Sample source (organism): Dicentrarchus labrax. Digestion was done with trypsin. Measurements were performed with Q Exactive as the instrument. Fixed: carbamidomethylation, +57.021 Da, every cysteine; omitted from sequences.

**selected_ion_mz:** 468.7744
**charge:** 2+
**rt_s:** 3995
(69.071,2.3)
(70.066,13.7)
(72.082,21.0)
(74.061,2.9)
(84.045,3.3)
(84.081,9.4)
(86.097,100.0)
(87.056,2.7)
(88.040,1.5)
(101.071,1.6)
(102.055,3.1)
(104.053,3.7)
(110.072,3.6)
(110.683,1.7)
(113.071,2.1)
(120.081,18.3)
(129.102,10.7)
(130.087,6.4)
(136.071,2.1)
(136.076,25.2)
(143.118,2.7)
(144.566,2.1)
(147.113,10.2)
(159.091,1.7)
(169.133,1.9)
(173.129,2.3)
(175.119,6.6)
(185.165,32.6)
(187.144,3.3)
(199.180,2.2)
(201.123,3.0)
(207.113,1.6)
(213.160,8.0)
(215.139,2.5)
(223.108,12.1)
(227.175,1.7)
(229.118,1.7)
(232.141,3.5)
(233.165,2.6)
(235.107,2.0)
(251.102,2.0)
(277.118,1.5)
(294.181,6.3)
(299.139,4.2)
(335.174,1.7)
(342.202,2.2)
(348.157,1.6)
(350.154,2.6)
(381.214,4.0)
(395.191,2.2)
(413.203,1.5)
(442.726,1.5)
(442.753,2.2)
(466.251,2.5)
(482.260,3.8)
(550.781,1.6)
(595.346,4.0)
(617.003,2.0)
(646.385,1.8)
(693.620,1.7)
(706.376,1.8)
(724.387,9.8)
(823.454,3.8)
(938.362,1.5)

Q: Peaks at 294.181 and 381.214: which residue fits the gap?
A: Gap 87.033: serine (S), residue mass 87.032.

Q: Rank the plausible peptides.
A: IVELTSFK - 99%

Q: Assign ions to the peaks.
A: y1 (147.113); y2 (294.181); y3 (381.214); y4 (482.260); y5 (595.346); y6 (724.387); y7 (823.454); b2 (213.160); b3 (342.202); y1-H2O (129.102); y1-NH3 (130.087); y6-H2O (706.376); a2 (185.165); LT-CO internal (187.144); VE-CO internal (201.123); SF-CO internal (207.113); LT internal (215.139); VE internal (229.118); SF internal (235.107); V immonium (72.082); T immonium (74.061); E-H2O immonium (84.045); K-NH3 immonium (84.081); L/I immonium (86.097); E immonium (102.055); F immonium (120.081)